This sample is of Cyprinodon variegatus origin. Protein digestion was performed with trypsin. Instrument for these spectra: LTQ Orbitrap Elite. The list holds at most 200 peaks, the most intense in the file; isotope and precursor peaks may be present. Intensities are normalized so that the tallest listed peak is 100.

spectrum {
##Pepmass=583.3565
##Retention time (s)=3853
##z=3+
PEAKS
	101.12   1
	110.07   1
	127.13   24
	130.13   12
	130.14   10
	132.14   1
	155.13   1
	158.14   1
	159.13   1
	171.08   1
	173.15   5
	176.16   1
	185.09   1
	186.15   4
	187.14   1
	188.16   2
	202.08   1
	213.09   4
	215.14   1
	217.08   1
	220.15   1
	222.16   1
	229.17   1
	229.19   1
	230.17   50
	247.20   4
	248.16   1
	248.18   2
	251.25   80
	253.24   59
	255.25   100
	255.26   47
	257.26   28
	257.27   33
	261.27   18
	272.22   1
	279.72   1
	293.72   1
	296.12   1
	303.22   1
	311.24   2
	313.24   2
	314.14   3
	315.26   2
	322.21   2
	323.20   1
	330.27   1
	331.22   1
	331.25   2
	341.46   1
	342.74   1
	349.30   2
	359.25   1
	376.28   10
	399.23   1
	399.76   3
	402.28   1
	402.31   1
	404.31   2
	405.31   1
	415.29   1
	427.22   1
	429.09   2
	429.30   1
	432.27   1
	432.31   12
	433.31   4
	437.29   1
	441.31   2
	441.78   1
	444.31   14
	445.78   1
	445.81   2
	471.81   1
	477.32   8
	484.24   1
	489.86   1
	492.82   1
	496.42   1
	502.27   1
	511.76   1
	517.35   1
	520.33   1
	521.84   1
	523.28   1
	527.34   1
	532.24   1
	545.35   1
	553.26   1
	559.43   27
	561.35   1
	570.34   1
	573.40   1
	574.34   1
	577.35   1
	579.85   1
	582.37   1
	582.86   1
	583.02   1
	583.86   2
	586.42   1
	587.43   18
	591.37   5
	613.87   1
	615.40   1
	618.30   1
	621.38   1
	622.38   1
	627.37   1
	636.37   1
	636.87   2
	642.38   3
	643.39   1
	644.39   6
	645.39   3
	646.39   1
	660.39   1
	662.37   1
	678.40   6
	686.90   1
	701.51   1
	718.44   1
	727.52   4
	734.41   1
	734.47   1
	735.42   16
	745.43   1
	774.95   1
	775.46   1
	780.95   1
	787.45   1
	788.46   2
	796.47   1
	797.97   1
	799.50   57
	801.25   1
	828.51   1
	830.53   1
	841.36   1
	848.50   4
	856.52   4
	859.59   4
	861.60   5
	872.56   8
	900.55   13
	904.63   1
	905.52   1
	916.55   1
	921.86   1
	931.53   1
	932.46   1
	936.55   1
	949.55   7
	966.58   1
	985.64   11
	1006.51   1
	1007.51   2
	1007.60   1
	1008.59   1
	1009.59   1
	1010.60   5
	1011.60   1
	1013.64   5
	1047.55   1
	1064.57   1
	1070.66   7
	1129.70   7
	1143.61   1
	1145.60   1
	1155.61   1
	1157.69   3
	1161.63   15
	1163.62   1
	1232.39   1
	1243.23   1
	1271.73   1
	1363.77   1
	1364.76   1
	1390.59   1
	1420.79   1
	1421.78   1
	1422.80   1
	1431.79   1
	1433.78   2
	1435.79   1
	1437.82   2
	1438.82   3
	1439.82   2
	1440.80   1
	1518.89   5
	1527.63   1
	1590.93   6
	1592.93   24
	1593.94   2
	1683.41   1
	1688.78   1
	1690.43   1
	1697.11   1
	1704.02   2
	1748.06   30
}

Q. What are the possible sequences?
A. (tmt)-K(tmt)PDTLGSNTK(tmt) (confidence 99%)

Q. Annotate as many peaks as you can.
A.
376.28	y_1
477.32	y_2
591.37	y_3
678.40	y_4
735.42	y_5
848.50	y_6
949.55	y_7
1064.57	y_8
1161.63	y_9
587.43	b_1
342.74	b_2 2+
799.50	b_3
900.55	b_4
1013.64	b_5
1070.66	b_6
1157.69	b_7
1271.73	b_8
636.37	b_8 2+
686.90	b_9 2+
359.25	y_1-NH3
574.34	y_3-NH3
660.39	y_4-H2O
1047.55	y_8-NH3
1143.61	y_9-H2O
441.78	b_4-H2O 2+
570.34	b_7-H2O 2+
627.37	b_8-H2O 2+
559.43	a_1
872.56	a_4
985.64	a_5
1129.70	a_7
577.35	precursor-H2O 3+
296.12	int. PDT-H2O
314.14	int. PDT
427.22	int. PDTL
484.24	int. PDTLG
230.17	intact tag
127.13	tag reporter
130.13	tag reporter
130.14	tag reporter

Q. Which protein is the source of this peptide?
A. UDP-glucuronosyltransferase (A0A3Q2E862), residues 306 to 315.

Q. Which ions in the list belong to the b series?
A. b1, b2, b3, b4, b5, b6, b7, b8 and b9.